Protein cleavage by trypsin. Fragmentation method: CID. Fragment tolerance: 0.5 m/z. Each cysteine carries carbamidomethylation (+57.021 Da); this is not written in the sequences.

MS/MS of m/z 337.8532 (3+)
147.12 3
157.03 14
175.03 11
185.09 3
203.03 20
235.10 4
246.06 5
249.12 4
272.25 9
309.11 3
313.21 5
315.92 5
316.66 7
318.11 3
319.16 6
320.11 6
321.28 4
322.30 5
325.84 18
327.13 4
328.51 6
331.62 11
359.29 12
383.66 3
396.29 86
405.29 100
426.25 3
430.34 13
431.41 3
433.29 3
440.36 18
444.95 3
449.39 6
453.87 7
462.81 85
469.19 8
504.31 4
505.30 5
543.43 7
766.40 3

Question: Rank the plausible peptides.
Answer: SDEHIALVK (secure)

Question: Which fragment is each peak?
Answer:
  147.12 y1
  175.03 a2
  185.09 b2-H2O
  203.03 b2
  235.10 b4(2+)
  272.25 y5(2+)
  327.13 b6(2+)
  359.29 y3
  383.66 b7(2+)
  396.29 y7-H2O(2+)
  405.29 y7(2+)
  430.34 y4
  431.41 y4 13C
  433.29 b8(2+)
  462.81 y8(2+)
  469.19 b4
  543.43 y5
  766.40 b7